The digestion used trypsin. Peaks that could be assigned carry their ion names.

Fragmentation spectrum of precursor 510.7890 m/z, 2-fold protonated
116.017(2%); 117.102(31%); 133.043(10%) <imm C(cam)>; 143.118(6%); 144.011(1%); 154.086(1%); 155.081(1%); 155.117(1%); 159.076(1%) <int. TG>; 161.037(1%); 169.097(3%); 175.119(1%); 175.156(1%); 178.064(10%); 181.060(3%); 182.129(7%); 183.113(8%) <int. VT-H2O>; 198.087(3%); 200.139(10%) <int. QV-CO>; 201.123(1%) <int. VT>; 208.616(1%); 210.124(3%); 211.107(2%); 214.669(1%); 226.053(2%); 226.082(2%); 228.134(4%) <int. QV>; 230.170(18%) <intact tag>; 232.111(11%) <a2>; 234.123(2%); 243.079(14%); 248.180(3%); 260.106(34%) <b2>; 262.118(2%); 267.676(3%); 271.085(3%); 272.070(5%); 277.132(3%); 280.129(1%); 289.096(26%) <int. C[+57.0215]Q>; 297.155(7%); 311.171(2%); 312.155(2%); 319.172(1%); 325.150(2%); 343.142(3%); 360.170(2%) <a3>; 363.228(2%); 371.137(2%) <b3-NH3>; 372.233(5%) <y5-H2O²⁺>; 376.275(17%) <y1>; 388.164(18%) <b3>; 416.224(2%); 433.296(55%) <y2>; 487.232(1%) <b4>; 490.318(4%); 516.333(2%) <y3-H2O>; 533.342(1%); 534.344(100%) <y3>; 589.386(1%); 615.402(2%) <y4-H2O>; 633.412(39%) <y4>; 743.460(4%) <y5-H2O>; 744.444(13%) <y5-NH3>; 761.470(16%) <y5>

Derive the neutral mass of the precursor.
Using (m/z − 1.00728) × 2, the mass is 1019.563 Da.

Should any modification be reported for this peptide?
Yes, specifically carbamidomethylation on C2 and a TMT 6/10/11-plex tag on K7.

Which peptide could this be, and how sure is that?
{"VC[+57.0215]QVTGK[+229.1629]": "98%"}

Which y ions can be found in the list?
y1, y2, y3, y4 and y5.